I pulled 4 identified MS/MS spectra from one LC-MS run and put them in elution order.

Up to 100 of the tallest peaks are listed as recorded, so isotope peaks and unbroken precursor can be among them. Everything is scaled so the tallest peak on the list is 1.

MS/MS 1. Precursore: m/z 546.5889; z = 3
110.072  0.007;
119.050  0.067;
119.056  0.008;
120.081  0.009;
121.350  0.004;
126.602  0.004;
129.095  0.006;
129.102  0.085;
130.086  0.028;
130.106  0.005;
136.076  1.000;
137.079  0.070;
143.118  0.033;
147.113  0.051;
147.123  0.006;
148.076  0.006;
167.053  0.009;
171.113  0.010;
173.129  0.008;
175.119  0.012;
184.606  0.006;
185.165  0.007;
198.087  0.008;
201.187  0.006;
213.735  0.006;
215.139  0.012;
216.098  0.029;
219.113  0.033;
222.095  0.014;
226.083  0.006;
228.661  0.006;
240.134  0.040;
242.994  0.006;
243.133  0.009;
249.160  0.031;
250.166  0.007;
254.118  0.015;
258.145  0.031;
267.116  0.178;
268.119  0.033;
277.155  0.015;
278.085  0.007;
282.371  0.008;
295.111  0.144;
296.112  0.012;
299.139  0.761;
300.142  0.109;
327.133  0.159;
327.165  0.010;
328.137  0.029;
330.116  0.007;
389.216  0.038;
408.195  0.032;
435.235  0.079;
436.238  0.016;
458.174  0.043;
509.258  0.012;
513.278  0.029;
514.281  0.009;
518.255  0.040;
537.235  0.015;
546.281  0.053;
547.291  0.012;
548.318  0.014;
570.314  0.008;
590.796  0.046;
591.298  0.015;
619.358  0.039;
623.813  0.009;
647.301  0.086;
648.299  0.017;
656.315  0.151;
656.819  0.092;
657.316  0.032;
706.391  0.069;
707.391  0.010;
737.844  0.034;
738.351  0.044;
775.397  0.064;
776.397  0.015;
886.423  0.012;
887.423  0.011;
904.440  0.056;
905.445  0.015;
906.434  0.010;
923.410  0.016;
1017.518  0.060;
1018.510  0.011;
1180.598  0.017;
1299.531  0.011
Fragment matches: 147.113 is y1, 389.216 is y3, 518.255 is y4, 647.301 is y5, 775.397 is y6, 904.440 is y7, 1017.518 is y8, 509.258 is y8(2+), 1180.598 is y9, 590.796 is y9(2+), 656.315 is y10(2+), 737.844 is y11(2+), 327.133 is b2, 458.174 is b3, 129.102 is y1-H2O, 130.086 is y1-NH3, 258.145 is y2-NH3, 886.423 is y7-H2O, 299.139 is a2, 215.139 is internal LE-CO, 243.133 is internal LE, 249.160 is internal YL-CO, 267.116 is internal YM-CO, 277.155 is internal YL, 295.111 is internal YM, 408.195 is internal MYL, 537.235 is internal MYLE, 136.076 is imm. Y, 130.106 is y1-H2O isotope, 137.079 is imm. Y isotope, 250.166 is internal YL-CO isotope, 268.119 is internal YM-CO isotope, 296.112 is internal YM isotope, 300.142 is a2 isotope, 328.137 is b2 isotope, 591.298 is y9(2+) isotope, 648.299 is y5 isotope, 656.819 is y10(2+) isotope, 657.316 is y10(2+) 2nd isotope, 738.351 is y11(2+) isotope, 776.397 is y6 isotope, 887.423 is y7-H2O isotope, 905.445 is y7 isotope
Potential peptides:
#1 YYMYLEKEENQK - secure
Bonds covered: 10 of 11; From protein: Tubby-related protein 3 (TULP3, O75386); Protein's organism: Homo sapiens; Observed mass: 1636.745 Da; Order not fixed by the main ion series: N10-Q11

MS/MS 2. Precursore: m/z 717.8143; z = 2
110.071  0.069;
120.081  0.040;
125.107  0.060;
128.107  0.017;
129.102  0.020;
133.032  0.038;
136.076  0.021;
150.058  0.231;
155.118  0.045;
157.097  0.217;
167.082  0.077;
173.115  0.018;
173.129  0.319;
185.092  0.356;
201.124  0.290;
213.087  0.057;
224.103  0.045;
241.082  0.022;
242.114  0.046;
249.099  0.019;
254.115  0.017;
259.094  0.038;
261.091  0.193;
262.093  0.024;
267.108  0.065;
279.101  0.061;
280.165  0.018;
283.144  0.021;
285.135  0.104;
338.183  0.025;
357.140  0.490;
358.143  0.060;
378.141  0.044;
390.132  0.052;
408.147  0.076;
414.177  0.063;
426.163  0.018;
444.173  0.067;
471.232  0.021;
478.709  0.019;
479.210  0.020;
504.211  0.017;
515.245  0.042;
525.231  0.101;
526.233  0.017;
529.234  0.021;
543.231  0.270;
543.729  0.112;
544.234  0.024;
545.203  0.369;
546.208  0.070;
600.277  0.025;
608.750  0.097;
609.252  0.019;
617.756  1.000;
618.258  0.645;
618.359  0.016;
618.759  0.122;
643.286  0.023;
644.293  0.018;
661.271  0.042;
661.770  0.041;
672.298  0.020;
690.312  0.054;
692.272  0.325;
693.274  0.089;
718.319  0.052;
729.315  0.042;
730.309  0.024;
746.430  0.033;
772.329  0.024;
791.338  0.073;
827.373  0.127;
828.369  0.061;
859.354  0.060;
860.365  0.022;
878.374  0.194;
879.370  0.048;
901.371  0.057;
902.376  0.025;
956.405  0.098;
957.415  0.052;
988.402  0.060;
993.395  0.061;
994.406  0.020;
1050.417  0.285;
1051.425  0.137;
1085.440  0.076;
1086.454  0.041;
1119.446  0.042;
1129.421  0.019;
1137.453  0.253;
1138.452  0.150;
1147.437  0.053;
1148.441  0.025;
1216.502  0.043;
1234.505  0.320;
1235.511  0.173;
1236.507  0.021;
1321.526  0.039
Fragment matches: 150.058 is y1, 279.101 is y2, 408.147 is y3, 545.203 is y4, 692.272 is y5, 791.338 is y6, 878.374 is y7, 993.395 is y8, 1050.417 is y9, 1137.453 is y10, 1234.505 is y11, 617.756 is y11(2+), 1321.526 is y12, 661.271 is y12(2+), 201.124 is b2, 643.286 is b12(2+), 261.091 is y2-H2O, 390.132 is y3-H2O, 1119.446 is y10-H2O, 1216.502 is y11-H2O, 608.750 is y11-H2O(2+), 280.165 is b3-H2O, 173.129 is a2, 157.097 is internal SP-CO, 167.082 is internal SP-H2O, 185.092 is internal SP, 224.103 is internal PSG-H2O, 241.082 is internal EE-H2O, 242.114 is internal PSG, 249.099 is internal HE-H2O, 259.094 is internal EE, 267.108 is internal HE, 285.135 is internal FH, 357.140 is internal PSGD, 414.177 is internal FHE, 444.173 is internal PSGDS, 471.232 is internal SVFH, 110.071 is imm. H, 120.081 is imm. F, 262.093 is y2-H2O isotope, 358.143 is internal PSGD isotope, 546.208 is y4 isotope, 609.252 is y11-H2O(2+) isotope, 618.258 is y11(2+) isotope, 618.759 is y11(2+) 2nd isotope, 661.770 is y12(2+) isotope, 693.274 is y5 isotope, 879.370 is y7 isotope, 994.406 is y8 isotope, 1051.425 is y9 isotope, 1138.452 is y10 isotope, 1235.511 is y11 isotope, 1236.507 is y11 2nd isotope
Potential peptides:
#1 LSPSGDSVFHEEM - secure
Bonds covered: 12 of 12; From protein: Tubby-related protein 3 (TULP3, O75386); Protein's organism: Homo sapiens; Observed mass: 1433.614 Da; Order not fixed by the main ion series: none

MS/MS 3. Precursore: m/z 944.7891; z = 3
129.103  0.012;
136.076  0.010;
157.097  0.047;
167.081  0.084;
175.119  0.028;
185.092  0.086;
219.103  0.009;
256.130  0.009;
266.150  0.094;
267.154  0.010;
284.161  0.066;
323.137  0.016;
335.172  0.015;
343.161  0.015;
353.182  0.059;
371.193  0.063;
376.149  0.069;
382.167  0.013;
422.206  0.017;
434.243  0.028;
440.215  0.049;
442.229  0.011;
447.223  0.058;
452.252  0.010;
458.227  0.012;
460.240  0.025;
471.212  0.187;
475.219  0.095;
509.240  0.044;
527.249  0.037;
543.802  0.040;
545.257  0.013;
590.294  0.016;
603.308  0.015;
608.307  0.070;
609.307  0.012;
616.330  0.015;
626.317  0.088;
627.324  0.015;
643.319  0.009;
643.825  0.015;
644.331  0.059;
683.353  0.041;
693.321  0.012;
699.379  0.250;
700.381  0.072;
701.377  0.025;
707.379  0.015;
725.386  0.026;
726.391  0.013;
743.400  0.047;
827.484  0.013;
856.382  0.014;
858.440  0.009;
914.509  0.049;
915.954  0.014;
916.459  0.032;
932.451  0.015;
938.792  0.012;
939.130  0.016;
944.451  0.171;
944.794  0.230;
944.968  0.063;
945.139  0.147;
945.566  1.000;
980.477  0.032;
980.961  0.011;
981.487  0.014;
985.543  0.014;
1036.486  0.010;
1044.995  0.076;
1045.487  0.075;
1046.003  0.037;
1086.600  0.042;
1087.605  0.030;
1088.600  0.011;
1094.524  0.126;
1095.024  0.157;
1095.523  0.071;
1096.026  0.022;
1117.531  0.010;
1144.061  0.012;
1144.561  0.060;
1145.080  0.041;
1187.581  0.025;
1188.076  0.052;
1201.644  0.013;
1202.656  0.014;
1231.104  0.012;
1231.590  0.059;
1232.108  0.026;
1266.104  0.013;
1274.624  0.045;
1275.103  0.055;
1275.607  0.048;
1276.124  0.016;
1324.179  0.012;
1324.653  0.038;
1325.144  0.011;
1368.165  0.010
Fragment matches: 175.119 is y1, 699.379 is y6, 827.484 is y7, 914.509 is y8, 985.543 is y9, 1086.600 is y10, 543.802 is y10(2+), 1201.644 is y11, 858.440 is y16(2+), 915.954 is y17(2+), 980.477 is y18(2+), 1044.995 is y19(2+), 1094.524 is y20(2+), 1144.061 is y21(2+), 1187.581 is y22(2+), 1231.104 is y23(2+), 1274.624 is y24(2+), 185.092 is b2, 284.161 is b3, 371.193 is b4, 458.227 is b5, 545.257 is b6, 644.331 is b7, 743.400 is b8, 1036.486 is y19-NH3(2+), 1266.104 is y24-NH3(2+), 167.081 is b2-H2O, 266.150 is b3-H2O, 353.182 is b4-H2O, 440.215 is b5-H2O, 527.249 is b6-H2O, 626.317 is b7-H2O, 725.386 is b8-H2O, 157.097 is a2, 616.330 is a7, 938.792 is prec-NH3(3+), 267.154 is b3-H2O isotope, 627.324 is b7-H2O isotope, 700.381 is y6 isotope, 726.391 is b8-H2O isotope, 916.459 is y17(2+) isotope, 939.130 is prec-NH3(3+) isotope, 1087.605 is y10 isotope, 1088.600 is y10 2nd isotope, 1095.024 is y20(2+) isotope, 1095.523 is y20(2+) 2nd isotope, 1096.026 is y20(2+) 3rd isotope, 1144.561 is y21(2+) isotope, 1188.076 is y22(2+) isotope, 1202.656 is y11 isotope
Potential peptides:
#1 PSVSSSVVEEDAENTVDTASKPGLQER as its M+1 isotope - probable
Bonds covered: 17 of 26; From protein: Tubby-related protein 3 (TULP3, O75386); Protein's organism: Homo sapiens; Observed mass: 2831.345 Da (M+1 peak); Order not fixed by the main ion series: P1-S2, A12-V16, P22-E26

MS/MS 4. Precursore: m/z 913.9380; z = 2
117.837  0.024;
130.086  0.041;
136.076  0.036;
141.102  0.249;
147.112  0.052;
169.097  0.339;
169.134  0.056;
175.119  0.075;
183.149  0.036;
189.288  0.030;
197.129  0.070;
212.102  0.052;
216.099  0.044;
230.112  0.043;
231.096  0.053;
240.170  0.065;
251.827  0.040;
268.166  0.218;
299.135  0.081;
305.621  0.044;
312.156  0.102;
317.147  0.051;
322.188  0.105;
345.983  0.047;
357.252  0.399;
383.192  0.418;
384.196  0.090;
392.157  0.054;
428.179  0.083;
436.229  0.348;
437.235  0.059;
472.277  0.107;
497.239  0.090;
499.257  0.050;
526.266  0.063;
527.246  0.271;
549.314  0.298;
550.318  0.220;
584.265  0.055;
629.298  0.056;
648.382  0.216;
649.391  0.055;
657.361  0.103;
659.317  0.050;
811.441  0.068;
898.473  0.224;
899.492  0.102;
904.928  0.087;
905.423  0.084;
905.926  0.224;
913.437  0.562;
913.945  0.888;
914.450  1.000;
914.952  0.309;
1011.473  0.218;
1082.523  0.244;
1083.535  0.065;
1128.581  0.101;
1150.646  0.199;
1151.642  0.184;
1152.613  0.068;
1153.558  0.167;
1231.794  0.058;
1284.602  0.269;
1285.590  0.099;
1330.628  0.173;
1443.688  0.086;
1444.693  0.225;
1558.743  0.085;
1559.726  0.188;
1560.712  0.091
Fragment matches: 175.119 is y1, 322.188 is y2, 436.229 is y3, 549.314 is y4, 648.382 is y5, 811.441 is y6, 898.473 is y7, 1128.581 is y9, 1330.628 is y11, 1444.693 is y12, 197.129 is b2, 169.134 is a2, 904.928 is prec-H2O(2+), 913.945 is prec(2+), 136.076 is imm. Y, 437.235 is y3 isotope, 550.318 is y4 isotope, 649.391 is y5 isotope, 905.423 is prec-H2O(2+) isotope, 914.450 is prec(2+) isotope, 914.952 is prec(2+) 2nd isotope
Potential peptides:
#1 PVWNSDTQ[+0.9840]SYVLNFR - secure
Bonds covered: 11 of 14; From protein: Tubby-related protein 3 (TULP3, O75386); Protein's organism: Homo sapiens; Observed mass: 1825.861 Da; Order not fixed by the main ion series: P1-V2, S5-D6, T7-Q8

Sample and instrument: The analysed material came from Homo sapiens. Spectra were acquired by HCD fragmentation.